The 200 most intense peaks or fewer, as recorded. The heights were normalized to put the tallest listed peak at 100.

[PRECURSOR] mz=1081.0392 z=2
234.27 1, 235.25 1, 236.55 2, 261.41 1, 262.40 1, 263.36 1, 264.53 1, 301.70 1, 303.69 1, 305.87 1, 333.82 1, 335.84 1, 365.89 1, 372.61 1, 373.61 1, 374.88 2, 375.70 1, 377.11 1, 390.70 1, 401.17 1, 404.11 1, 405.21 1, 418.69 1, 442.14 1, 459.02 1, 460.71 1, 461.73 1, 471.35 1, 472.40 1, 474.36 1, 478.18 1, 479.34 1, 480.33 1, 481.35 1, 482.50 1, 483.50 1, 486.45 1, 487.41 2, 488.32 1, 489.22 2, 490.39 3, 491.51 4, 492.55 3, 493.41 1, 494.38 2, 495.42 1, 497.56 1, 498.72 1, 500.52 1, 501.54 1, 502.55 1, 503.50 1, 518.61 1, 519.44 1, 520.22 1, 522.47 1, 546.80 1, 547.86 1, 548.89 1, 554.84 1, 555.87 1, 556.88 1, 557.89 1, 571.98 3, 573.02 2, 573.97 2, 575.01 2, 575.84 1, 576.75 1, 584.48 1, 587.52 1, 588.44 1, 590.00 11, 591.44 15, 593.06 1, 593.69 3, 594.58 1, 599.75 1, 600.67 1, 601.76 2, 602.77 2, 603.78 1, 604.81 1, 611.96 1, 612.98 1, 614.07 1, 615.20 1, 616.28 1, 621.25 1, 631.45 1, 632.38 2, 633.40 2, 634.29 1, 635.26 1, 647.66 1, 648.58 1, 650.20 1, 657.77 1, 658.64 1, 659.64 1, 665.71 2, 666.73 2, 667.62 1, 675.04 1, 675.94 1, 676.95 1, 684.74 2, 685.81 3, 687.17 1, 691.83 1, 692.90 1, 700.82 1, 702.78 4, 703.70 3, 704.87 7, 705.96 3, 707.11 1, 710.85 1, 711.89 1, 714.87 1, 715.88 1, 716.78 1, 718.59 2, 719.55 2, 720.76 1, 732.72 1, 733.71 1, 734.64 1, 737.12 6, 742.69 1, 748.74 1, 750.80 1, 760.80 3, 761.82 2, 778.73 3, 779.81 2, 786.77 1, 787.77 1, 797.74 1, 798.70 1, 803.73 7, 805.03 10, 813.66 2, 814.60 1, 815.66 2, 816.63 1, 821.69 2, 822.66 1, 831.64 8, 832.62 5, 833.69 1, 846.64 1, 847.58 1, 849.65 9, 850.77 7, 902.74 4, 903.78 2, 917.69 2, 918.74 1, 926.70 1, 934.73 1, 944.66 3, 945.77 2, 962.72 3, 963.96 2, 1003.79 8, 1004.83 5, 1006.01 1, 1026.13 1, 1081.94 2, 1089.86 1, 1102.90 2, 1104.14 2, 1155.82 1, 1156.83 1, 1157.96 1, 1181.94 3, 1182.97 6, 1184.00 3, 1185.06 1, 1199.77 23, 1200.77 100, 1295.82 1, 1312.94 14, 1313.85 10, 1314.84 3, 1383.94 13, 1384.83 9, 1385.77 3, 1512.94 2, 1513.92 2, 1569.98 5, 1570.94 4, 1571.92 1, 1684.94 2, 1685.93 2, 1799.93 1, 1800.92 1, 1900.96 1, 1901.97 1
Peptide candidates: {"LFTDDGEAIPVTVVDVSNNR": "high"}
Mods: none
Calculated monoisotopic mass: 2160.0699 Da
Precursor error: -2.8 ppm
Share of listed intensity explained: 33%
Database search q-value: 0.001
Matched peaks: y4 490.39; y11-H2O 2+ 591.44; b7 778.73; y7 803.73; a8 821.69; b8-H2O 831.64; b8-H2O isotope 832.62; b8 849.65; y8 902.74; y8 isotope 903.78; b9-H2O 944.66; b9-H2O isotope 945.77; b9 962.72; y9 1003.79; y9 isotope 1004.83; y10 1102.90; y11-H2O 1181.94; y11-NH3 1182.97; y11-NH3 isotope 1184.00; y11 1199.77; y12 1312.94; y12 isotope 1313.85; y13 1383.94; y13 isotope 1384.83; y14 1512.94; y14 isotope 1513.92; y15 1569.98; y15 isotope 1570.94

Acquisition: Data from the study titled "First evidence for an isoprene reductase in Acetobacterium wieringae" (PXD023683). The proteins underwent trypsin digestion. Acquisition details: instrument Orbitrap Fusion Lumos, fragmentation HCD. Expect fragment mass errors of up to 0.5 m/z.